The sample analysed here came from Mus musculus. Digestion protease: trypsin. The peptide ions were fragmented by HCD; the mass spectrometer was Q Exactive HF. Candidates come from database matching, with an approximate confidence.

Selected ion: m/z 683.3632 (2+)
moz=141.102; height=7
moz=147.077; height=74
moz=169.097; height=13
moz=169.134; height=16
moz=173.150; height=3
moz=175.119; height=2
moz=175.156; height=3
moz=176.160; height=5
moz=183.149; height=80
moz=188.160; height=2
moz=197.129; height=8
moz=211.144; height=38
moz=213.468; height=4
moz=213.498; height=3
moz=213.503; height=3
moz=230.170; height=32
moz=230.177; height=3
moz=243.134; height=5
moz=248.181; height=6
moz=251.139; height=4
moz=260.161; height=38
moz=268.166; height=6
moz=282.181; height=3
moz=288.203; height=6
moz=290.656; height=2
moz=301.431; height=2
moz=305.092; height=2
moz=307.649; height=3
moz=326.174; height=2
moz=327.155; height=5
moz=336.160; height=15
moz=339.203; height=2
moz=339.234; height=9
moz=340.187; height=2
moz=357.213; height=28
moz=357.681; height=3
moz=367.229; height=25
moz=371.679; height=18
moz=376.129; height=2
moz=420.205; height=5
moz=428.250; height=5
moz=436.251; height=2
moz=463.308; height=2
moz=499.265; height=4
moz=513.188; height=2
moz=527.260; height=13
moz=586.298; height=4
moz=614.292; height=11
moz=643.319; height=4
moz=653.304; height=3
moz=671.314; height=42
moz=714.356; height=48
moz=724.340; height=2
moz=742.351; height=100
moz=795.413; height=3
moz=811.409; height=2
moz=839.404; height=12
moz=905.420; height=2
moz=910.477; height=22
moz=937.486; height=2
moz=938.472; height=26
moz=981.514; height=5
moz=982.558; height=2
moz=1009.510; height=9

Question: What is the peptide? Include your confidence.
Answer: [TMT6plex]-HC[Carbamidomethyl]SGAPVAPLQ
P(correct): 99%

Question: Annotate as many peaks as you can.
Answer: internal AP-CO at 141.102; y1 at 147.077; internal AP at 169.097; internal PV-CO at 169.134; internal PL-CO at 183.149; internal PV at 197.129; internal PL at 211.144; intact tag at 230.170; y2-NH3 at 243.134; y2 at 260.161; internal APV at 268.166; internal APL at 282.181; internal C[Carbamidomethyl]SG at 305.092; y3-H2O at 339.203; a1 at 339.234; y3-NH3 at 340.187; y3 at 357.213; b1 at 367.229; b5++ at 371.679; internal C[Carbamidomethyl]SGA at 376.129; b6++ at 420.205; y4 at 428.250; a2 at 499.265; b2 at 527.260; a3 at 586.298; b3 at 614.292; a4 at 643.319; b4-H2O at 653.304; b4 at 671.314; a5 at 714.356; b5-H2O at 724.340; b5 at 742.351; a6 at 811.409; b6 at 839.404; a7 at 910.477; b7 at 938.472; a8 at 981.514; b8 at 1009.510

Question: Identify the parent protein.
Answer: Calcium/calmodulin-dependent protein kinase type II subunit beta (Camk2b, P28652), residues 532 to 542.

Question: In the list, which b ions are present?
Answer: b1, b2, b3, b4, b5, b6, b7 and b8.